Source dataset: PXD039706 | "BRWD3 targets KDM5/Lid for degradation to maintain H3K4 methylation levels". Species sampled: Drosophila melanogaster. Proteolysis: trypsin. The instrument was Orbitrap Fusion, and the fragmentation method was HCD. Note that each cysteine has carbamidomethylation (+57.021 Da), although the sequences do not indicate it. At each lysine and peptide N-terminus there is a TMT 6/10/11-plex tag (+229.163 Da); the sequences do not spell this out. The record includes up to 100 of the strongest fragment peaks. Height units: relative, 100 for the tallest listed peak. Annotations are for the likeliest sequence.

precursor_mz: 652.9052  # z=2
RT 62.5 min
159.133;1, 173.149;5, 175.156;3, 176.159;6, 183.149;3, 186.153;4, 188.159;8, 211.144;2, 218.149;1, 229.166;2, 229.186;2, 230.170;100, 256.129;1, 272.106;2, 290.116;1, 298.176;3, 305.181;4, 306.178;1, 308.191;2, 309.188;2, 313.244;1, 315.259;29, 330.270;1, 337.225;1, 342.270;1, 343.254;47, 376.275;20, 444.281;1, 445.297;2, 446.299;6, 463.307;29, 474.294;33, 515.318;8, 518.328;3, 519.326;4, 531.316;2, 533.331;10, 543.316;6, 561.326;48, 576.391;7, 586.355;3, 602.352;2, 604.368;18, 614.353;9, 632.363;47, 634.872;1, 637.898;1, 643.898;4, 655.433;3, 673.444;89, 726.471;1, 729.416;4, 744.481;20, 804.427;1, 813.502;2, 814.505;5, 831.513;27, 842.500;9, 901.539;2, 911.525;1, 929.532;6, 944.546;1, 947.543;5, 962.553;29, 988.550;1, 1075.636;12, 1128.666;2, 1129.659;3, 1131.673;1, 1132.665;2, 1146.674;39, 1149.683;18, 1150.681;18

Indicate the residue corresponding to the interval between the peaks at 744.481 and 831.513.
Gap: 87.032 | Match: serine (S) | Residue mass: 87.032

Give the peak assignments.
ion	m/z
y1+	376.275
y2+	463.307
y3+	576.391
y4+	673.444
y4++	337.225
y5+	744.481
y6+	831.513
y7+	962.553
b1+	343.254
b2+	474.294
b3+	561.326
b4+	632.363
b5+	729.416
b6+	842.500
b7+	929.532
y2-H2O+	445.297
y4-H2O+	655.433
y5-H2O+	726.471
y6-H2O+	813.502
y7-H2O+	944.546
b3-H2O+	543.316
b4-H2O+	614.353
b7-H2O+	911.525
a1+	315.259
a2+	446.299
a3+	533.331
a4+	604.368
a6+	814.505
a7+	901.539
precursor-H2O++	643.898
PL-CO internal	183.149
PL internal	211.144
SAP internal	256.129
MSA-H2O internal	272.106
MSA internal	290.116
PLS internal	298.176
intact tag	230.170

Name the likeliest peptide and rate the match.
LMSAPLSK (prob. 0.99)